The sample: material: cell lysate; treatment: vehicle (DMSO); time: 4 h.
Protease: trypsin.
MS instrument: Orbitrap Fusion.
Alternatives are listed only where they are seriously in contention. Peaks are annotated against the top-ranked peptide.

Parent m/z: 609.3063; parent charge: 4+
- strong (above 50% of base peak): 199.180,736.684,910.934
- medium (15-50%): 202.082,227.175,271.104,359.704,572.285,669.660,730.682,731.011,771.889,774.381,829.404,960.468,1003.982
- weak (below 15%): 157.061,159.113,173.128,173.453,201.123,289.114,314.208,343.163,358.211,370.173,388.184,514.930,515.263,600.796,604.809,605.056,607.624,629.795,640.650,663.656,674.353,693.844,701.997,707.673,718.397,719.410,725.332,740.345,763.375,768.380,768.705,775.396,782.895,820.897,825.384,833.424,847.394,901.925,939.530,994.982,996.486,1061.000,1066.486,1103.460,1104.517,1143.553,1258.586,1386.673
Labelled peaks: 173.128 [LS-CO internal]; 199.180 [a2]; 201.123 [LS internal]; 202.082 [SN internal]; 227.175 [b2]; 271.104 [SNS-H2O internal]; 289.114 [SNS internal]; 314.208 [b3]; 358.211 [y4]; 359.704 [y7^2+]; 388.184 [SNSV internal]; 514.930 [y14^3+]; 515.263 [y14^3+ isotope]; 572.285 [y10^2+]; 604.809 [prec-H2O^4+]; 605.056 [prec-NH3^4+]; 607.624 [y16^3+]; 629.795 [y11^2+]; 640.650 [y17^3+]; 669.660 [y18^3+]; 693.844 [y12^2+]; 707.673 [y19^3+]; 718.397 [y7]; 736.684 [y20^3+]; 763.375 [b21^3+]; 771.889 [y14^2+]; 774.381 [y21^3+]; 820.897 [y15-NH3^2+]; 829.404 [y15^2+]; 833.424 [y8]; 901.925 [y16-H2O^2+]; 910.934 [y16^2+]; 960.468 [y17^2+]; 994.982 [y18-H2O^2+]; 996.486 [y9]; 1003.982 [y18^2+]; 1061.000 [y19^2+]; 1104.517 [y20^2+]; 1143.553 [y10]; 1258.586 [y11]; 1386.673 [y12]
Best hit: LLSNSVYDGVKDFYDGRFPGGK
P(correct): 99%
Calculated mass: 2433.1965 Da | Precursor mass error: -0.2 ppm | Explained intensity: 83% | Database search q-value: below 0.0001 | Source protein: BMP family ABC transporter substrate-binding protein (WMQ36_22430, A0ABV1DCK1) | Protein positions: 305-326 | Protein's organism: Enterocloster hominis | Residues whose order the peaks leave open: G9-V10, G16-F18, P19-G21